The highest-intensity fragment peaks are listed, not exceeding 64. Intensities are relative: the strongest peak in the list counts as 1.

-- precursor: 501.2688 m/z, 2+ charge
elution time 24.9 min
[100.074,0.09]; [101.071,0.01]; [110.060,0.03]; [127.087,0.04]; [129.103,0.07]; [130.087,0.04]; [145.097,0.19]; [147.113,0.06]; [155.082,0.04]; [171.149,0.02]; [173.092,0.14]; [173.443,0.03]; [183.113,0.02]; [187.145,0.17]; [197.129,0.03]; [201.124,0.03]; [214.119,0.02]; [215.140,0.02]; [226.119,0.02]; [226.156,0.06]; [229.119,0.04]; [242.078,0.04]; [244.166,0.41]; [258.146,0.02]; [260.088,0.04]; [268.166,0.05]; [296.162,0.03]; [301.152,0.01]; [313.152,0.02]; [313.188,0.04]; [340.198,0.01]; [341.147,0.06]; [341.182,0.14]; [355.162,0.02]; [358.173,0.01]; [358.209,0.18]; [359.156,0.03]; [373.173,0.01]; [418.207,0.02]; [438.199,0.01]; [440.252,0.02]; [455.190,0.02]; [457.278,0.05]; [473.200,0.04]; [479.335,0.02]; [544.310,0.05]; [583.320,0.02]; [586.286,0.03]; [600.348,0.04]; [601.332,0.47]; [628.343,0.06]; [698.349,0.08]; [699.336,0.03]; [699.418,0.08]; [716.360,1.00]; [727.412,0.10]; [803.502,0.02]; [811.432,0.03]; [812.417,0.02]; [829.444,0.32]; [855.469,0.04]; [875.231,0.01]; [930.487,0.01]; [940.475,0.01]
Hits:
  ATIDGSVNPK 99%
Modified residues: none
Elemental formula: C42H72N12O16
Theoretical neutral mass: 1000.5189 Da
Matched intensity: 81%
Bonds covered: 9 of 9
Organism: Homo sapiens
Stretches of unproven order: none
Assigned peaks:
[100.074,0.09] [unknown]; [101.071,0.01] [unknown]; [110.060,0.03] [unknown]; [127.087,0.04] [unknown]; [129.103,0.07] [y1-H2O]; [130.087,0.04] [y1-NH3]; [145.097,0.19] [a2]; [147.113,0.06] [y1]; [155.082,0.04] [b2-H2O]; [171.149,0.02] [unknown]; [173.092,0.14] [b2]; [173.443,0.03] [unknown]; [183.113,0.02] [unknown]; [187.145,0.17] [internal-TI-CO]; [197.129,0.03] [internal-TI-H2O]; [201.124,0.03] [internal-ID-CO]; [214.119,0.02] [internal-VN]; [215.140,0.02] [internal-TI]; [226.119,0.02] [unknown]; [226.156,0.06] [y2-H2O]; [229.119,0.04] [internal-ID]; [242.078,0.04] [internal-DGS-H2O]; [244.166,0.41] [y2]; [258.146,0.02] [unknown]; [260.088,0.04] [internal-DGS]; [268.166,0.05] [b3-H2O]; [296.162,0.03] [unknown]; [301.152,0.01] [internal-SVN]; [313.152,0.02] [unknown]; [313.188,0.04] [unknown]; [340.198,0.01] [y3-H2O]; [341.147,0.06] [unknown]; [341.182,0.14] [y3-NH3]; [355.162,0.02] [unknown]; [358.173,0.01] [internal-GSVN]; [358.209,0.18] [y3]; [359.156,0.03] [internal-DGSV]; [373.173,0.01] [internal-IDGS]; [418.207,0.02] [unknown]; [438.199,0.01] [unknown]; [440.252,0.02] [y4-NH3]; [455.190,0.02] [unknown]; [457.278,0.05] [y4]; [473.200,0.04] [unknown]; [479.335,0.02] [unknown]; [544.310,0.05] [y5]; [583.320,0.02] [y6-H2O]; [586.286,0.03] [unknown]; [600.348,0.04] [unknown]; [601.332,0.47] [y6]; [628.343,0.06] [unknown]; [698.349,0.08] [y7-H2O]; [699.336,0.03] [y7-NH3]; [699.418,0.08] [unknown]; [716.360,1.00] [y7]; [727.412,0.10] [unknown]; [803.502,0.02] [unknown]; [811.432,0.03] [y8-H2O]; [812.417,0.02] [y8-NH3]; [829.444,0.32] [y8]; [855.469,0.04] [unknown]; [875.231,0.01] [unknown]; [930.487,0.01] [y9]; [940.475,0.01] [unknown]

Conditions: Sample organism: Homo sapiens. These peptides were analyzed without prior protease digestion. The data come from Orbitrap Fusion.